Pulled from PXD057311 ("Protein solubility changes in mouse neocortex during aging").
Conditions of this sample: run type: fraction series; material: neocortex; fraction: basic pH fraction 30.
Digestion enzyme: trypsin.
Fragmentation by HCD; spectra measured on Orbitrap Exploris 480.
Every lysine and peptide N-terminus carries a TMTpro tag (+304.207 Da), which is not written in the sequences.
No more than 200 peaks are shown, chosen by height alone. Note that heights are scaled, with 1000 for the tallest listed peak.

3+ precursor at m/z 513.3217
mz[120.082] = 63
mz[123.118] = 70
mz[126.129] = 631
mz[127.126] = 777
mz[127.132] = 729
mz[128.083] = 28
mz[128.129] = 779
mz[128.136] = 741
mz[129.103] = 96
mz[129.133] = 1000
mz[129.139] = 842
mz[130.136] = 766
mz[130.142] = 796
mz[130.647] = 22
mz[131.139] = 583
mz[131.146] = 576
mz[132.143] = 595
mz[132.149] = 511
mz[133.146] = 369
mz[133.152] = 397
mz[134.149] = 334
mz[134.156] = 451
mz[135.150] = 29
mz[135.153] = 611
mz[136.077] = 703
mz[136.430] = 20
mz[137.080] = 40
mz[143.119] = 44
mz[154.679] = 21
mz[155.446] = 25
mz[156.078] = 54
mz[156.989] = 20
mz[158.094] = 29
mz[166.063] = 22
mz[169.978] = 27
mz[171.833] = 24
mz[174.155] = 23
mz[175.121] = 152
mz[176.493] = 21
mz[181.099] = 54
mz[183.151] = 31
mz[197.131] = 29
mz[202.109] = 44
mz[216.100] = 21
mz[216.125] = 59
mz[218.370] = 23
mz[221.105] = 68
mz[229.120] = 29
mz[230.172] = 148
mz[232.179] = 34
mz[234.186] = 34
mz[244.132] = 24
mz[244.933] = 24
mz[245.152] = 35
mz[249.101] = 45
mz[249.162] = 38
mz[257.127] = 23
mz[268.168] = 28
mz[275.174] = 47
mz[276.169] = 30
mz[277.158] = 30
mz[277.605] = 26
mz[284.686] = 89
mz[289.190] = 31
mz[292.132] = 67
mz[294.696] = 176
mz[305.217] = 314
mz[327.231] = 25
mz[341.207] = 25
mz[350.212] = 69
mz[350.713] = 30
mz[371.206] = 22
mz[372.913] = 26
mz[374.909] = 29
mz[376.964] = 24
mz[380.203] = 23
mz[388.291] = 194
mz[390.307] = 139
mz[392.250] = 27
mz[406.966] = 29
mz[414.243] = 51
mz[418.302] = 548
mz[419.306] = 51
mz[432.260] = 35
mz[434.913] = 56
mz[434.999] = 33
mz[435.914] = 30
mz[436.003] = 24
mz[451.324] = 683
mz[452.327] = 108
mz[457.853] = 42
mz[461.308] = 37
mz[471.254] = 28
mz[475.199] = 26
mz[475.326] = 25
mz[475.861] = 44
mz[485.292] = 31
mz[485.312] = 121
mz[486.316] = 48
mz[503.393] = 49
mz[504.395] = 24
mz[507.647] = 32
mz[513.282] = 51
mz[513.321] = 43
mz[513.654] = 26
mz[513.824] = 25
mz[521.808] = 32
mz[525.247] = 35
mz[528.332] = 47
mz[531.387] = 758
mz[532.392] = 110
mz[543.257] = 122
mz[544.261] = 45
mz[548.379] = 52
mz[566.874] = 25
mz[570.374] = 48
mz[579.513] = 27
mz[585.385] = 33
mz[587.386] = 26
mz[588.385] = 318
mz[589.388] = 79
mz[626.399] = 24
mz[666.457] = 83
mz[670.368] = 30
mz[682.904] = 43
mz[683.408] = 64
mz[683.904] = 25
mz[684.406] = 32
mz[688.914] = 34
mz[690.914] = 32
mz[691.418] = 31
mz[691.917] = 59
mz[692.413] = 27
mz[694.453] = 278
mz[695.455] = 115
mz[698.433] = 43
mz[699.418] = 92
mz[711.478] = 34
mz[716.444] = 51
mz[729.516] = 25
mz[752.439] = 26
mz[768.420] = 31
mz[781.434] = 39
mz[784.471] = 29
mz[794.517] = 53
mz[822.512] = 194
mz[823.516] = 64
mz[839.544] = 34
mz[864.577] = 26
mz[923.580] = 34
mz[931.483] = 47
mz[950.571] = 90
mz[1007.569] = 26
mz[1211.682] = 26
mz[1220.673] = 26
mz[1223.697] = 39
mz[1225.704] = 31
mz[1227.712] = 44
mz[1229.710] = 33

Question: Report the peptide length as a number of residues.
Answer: It has 7 residues.

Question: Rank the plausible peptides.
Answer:
1) LLYQQHK (99%)

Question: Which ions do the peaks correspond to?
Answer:
  129.133 reporter
  129.139 reporter
  130.142 reporter
  128.129 reporter
  127.126 reporter
  130.136 reporter
  531.387 b2
  128.136 reporter
  127.132 reporter
  136.077 Y immonium
  451.324 y1
  126.129 reporter
  135.153 reporter
  132.143 reporter
  131.139 reporter
  131.146 reporter
  418.302 b1
  132.149 reporter
  134.156 reporter
  133.152 reporter
  133.146 reporter
  134.149 reporter
  588.385 y2
  305.217 cleaved tag
  694.453 b3
  822.512 b4
  294.696 y2(2+)
  390.307 a1
  695.455 b3+i
  532.392 b2+i
  452.327 y1+i
  699.418 y3-NH3
  950.571 b5
  666.457 a3
  589.388 y2+i
  350.212 y3-NH3(2+)
  292.132 int YQ
  823.516 b4+i
  794.517 a4
  419.306 b1+i
  716.444 y3
  414.243 y4-NH3(2+)
  503.393 a2
  570.374 y2-H2O
  513.321 precursor(3+)
  698.433 y3-H2O
  137.080 Y immonium+i
  249.162 int LY-CO
  507.647 precursor-NH3(3+)
  277.158 int LY
  350.713 y3-NH3(2+)+i
  135.150 reporter
  513.654 precursor(3+)+i
  1007.569 y5
  504.395 a2+i
  257.127 int QQ

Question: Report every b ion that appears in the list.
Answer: b1, b2, b3, b4 and b5.